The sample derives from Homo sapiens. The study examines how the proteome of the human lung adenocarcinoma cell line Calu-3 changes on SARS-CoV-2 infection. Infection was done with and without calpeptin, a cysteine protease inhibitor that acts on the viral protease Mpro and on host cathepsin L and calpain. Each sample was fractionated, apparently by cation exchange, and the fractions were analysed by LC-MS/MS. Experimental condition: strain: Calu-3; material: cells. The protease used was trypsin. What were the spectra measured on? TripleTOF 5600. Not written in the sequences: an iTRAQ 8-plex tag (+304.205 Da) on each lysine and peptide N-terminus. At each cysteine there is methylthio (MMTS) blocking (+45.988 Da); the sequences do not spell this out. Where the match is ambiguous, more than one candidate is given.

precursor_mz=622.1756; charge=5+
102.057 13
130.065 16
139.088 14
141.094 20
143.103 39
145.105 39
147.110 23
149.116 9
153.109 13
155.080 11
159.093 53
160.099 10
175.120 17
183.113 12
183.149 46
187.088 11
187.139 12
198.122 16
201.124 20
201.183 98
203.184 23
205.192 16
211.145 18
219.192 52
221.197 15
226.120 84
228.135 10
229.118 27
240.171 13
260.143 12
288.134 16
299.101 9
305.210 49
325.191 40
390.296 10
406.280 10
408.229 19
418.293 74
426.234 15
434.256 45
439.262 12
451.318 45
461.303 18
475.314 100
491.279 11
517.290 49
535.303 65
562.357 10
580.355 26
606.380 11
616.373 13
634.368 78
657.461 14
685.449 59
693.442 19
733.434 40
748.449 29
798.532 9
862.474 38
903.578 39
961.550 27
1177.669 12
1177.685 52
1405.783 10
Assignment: IGPILDNSTLQSEVKPILEK
Assignment confidence: highly likely
Modifications: only the fixed ones
Formula: C119[13C]21H240N33[15N]3O41
Monoisotopic mass: 3105.8417 Da
Precursor error: -0.0 ppm
Intensity explained: 25%
Backbone bonds with an ion: 8 of 19
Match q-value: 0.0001
Source protein: Serine/threonine-protein phosphatase 2A 65 kDa regulatory subunit A alpha isoform (PPP2R1A, P30153)
Order not fixed by the main ion series: P3-I4, D6-K15, P16-I17
Fragment ions: 451.318: y1, 580.355: y2, 693.442: y3, 903.578: y5, 418.293: b1, 475.314: b2, 685.449: b4, 798.532: b5, 390.296: a1, 748.449: internal SEVK, 305.210: tag ion